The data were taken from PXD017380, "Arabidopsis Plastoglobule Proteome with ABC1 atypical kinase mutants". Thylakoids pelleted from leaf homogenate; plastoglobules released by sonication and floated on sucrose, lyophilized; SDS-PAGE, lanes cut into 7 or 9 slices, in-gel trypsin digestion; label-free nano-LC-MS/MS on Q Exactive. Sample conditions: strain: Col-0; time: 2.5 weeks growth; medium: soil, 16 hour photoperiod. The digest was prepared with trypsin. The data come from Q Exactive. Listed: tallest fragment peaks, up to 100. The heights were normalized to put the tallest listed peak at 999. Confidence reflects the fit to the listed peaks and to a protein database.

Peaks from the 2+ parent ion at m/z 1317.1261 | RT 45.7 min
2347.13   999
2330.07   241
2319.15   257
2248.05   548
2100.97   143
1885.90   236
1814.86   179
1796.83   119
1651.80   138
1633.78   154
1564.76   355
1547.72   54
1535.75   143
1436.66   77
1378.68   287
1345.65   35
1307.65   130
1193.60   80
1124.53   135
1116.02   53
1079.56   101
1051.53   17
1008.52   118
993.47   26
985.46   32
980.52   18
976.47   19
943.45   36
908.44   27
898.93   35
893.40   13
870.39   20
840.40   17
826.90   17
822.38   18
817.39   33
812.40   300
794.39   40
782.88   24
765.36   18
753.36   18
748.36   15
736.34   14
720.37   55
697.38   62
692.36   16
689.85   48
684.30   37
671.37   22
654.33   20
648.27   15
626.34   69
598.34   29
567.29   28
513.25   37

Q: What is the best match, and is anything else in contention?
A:
* LFDHLADPVANNAWSYATNFVPGN, probability 99%

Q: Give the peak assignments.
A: y7 (748.36), b4 (513.25), b5 (626.34), b6 (697.38), b7 (812.40), b9 (1008.52), b10 (1079.56), b11 (1193.60), b12 (1307.65), b12^2 (654.33), b13 (1378.68), b13^2 (689.85), b14 (1564.76), b14^2 (782.88), b15 (1651.80), b16 (1814.86), b17 (1885.90), b17^2 (943.45), b19 (2100.97), b20 (2248.05), b20^2 (1124.53), b21 (2347.13), b7-H2O (794.39), b14-NH3 (1547.72), b15-H2O (1633.78), b15-H2O^2 (817.39), b16-H2O (1796.83), b16-H2O^2 (898.93), b18-NH3^2 (985.46), b20-NH3^2 (1116.02), b21-NH3 (2330.07), a5 (598.34), internal PVANNA (567.29)